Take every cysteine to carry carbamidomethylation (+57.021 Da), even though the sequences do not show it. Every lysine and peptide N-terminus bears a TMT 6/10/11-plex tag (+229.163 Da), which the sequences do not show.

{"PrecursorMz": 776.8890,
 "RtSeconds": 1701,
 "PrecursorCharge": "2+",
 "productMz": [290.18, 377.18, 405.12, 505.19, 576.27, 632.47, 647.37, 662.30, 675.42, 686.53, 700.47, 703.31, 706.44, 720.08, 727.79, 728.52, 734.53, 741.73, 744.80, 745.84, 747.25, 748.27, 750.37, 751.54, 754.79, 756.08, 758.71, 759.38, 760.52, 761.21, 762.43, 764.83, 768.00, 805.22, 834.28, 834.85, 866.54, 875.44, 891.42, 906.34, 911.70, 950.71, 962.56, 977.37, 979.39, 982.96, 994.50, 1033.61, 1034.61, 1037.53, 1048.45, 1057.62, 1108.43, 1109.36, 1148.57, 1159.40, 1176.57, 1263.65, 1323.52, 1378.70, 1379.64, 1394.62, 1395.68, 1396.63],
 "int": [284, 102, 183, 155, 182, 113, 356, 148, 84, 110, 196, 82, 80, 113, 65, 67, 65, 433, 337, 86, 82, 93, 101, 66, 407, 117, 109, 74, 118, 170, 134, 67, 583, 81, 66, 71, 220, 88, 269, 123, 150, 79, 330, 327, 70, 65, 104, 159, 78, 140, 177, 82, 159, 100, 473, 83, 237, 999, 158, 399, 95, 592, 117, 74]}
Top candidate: FQAAMLAADDDR [firm, 99%]
Mods: only the fixed ones
Formula: C63[13C]4H106N17[15N]O22S
Calculated monoisotopic mass: 1551.7554 Da
Explained intensity: 51%
From protein: Peptide methionine sulfoxide reductase MsrA (msrA, Q8XCG3)
Taxon: Escherichia coli
Residues whose order the peaks leave open: M5-L6
Assignments: 290.18 (y2), 377.18 (b1), 405.12 (y3), 505.19 (b2), 576.27 (b3), 647.37 (b4), 662.30 (y6), 750.37 (a5), 760.52 (b5-H2O), 768.00 (precursor-H2O++), 891.42 (b6), 906.34 (y8), 962.56 (b7), 977.37 (y9), 1033.61 (b8), 1034.61 (b8 13C), 1048.45 (y10), 1148.57 (b9), 1176.57 (y11), 1263.65 (b10), 1378.70 (b11), 1379.64 (b11 13C)

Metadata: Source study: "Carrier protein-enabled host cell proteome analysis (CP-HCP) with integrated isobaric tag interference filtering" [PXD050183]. This one is from Escherichia coli. The study tests how a high-abundance recombinant protein (BSA) interferes with quantification of E. coli host cell proteins in TMT-multiplexed carrier-proteome experiments. It compares MS2 and MS3 (SPS with real-time search) acquisition methods and introduces an interference detection channel to flag co-isolation and co-fragmentation. Experimental condition: strain: DH5-alpha; material: cell lysate digest; medium: LB broth. The protease used was trypsin. Instrument: Orbitrap Fusion, CID. Fragment masses are of low resolution, good to about 0.5 m/z.